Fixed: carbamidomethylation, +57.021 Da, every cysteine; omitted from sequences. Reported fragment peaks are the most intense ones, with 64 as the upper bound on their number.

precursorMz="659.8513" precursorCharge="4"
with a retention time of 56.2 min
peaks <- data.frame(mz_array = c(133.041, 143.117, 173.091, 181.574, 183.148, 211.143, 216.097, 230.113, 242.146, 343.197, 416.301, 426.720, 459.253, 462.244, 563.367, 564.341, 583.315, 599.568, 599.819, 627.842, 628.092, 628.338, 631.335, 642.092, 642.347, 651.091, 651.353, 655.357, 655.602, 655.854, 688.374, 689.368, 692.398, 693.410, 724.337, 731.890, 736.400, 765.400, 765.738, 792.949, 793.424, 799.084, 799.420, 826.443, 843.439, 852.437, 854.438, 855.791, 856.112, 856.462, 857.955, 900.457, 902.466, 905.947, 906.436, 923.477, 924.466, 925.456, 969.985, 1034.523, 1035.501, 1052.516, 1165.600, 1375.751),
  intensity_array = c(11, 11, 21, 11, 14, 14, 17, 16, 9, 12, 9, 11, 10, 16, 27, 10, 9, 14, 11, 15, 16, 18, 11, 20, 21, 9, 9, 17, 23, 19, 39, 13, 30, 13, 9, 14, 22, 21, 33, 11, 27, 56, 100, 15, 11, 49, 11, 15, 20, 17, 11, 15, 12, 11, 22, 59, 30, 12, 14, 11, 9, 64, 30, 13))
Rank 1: AGITNLKKCSTSPLLEACEFLRK
Match confidence: near certain
Calculated monoisotopic mass: 2635.3826 Da
Precursor error: -2.5 ppm
Bonds covered: 15 of 22
Source protein: Lactotransferrin (LTF, P02788)
Species: Homo sapiens
Order not shown by the fragments: N5-K7, C9-T11, P13-L14, L21-K23
Peaks accounted for: 133.041 = imm(C(cam)); 183.148 = internal-PL-CO; 211.143 = internal-PL; 216.097 = internal-TN; 242.146 = b3; 343.197 = b4; 416.301 = y3; 426.720 = y6++; 459.253 = y11+++; 462.244 = y7++; 563.367 = y4; 583.315 = y9++; 599.568 = y20++++; 599.819 = y20++++ isotope; 627.842 = y21++++; 628.092 = y21++++ isotope; 628.338 = y21++++ 2nd isotope; 631.335 = b12++; 642.092 = y22++++; 642.347 = y22++++ isotope; 655.357 = precursor-H2O++++; 655.602 = precursor-NH3++++; 655.854 = precursor-NH3++++ isotope; 688.374 = y11++; 692.398 = y5; 731.890 = y12++; 736.400 = b14++; 765.400 = y19+++; 765.738 = y19+++ isotope; 792.949 = b15++; 799.084 = y20+++; 799.420 = y20+++ isotope; 852.437 = y6; 855.791 = y22+++; 905.947 = y15++; 906.436 = y7-NH3; 923.477 = y7; 969.985 = y16++; 1034.523 = y8-H2O; 1035.501 = y8-NH3; 1052.516 = y8; 1165.600 = y9; 1375.751 = y11

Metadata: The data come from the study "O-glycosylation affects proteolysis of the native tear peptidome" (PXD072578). Material from Homo sapiens was analysed. The sample: material: tear fluid; extract: endogenous peptides (10 kDa filtrate). The analysis was done without digesting the sample with a protease. The fragmentation method was HCD, and the measurements were made on Orbitrap Eclipse.